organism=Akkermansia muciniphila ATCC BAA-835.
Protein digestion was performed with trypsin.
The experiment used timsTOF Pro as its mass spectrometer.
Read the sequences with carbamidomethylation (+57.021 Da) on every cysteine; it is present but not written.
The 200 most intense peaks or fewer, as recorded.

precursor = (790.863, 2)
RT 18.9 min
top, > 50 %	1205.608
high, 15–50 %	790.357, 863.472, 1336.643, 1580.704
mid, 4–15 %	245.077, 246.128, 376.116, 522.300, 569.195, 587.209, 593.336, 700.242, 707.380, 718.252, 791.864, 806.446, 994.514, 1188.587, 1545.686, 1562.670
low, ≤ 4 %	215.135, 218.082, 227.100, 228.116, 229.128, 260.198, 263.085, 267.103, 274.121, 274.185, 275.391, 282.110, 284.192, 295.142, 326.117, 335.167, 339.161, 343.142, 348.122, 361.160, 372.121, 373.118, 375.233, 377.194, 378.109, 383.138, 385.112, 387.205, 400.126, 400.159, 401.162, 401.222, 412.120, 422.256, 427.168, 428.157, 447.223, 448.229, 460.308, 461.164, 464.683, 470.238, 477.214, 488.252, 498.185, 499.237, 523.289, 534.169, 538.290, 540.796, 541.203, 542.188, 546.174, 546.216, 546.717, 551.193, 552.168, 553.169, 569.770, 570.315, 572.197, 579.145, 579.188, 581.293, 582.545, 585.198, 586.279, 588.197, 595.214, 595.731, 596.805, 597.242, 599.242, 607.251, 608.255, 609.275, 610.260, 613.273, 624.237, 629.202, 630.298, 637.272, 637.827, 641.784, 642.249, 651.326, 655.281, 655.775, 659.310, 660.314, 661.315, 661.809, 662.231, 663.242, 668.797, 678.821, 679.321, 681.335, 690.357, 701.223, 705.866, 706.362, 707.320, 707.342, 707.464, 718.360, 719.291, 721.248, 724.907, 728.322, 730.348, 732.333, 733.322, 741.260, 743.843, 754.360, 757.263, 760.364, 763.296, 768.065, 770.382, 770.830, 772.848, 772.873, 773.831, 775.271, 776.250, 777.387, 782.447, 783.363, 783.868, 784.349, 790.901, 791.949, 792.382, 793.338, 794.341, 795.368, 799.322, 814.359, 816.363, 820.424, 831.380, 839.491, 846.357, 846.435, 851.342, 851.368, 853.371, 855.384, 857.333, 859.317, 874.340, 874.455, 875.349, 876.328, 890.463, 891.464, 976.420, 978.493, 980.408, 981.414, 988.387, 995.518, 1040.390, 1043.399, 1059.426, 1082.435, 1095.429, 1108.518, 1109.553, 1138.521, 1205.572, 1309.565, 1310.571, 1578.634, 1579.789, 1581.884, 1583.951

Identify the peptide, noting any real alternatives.
- EDMPNMGVNAFTVR, probability 99%

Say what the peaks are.
- b2, 245.08
- y2, 274.19
- internal MPN, 343.14
- a3, 348.12
- y3, 375.23
- b3, 376.12
- y4, 522.30
- b5-H2O, 569.20
- b5, 587.21
- y5, 593.34
- internal PNMGVN, 613.27
- y12-NH3++, 660.31
- y6-NH3, 690.36
- b6-H2O, 700.24
- b6-NH3, 701.22
- y6, 707.38
- b6, 718.25
- b7-H2O, 757.26
- b7, 775.27
- y7, 806.45
- y8-NH3, 846.44
- y8, 863.47
- b8, 874.34
- b9, 988.39
- y9, 994.51
- y9 iso1, 995.52
- b10, 1059.43
- y11-NH3, 1188.59
- y11, 1205.61
- y12, 1336.64
- p, 1580.70
Looks chimeric with: CILTDEGWCAMAR (2+, m/z 791.84): b2 274.12, y3 377.19, b3 387.21, y4 448.23, b4 488.25, y6 794.34, y8 980.41, y9 1095.43, y11 1309.57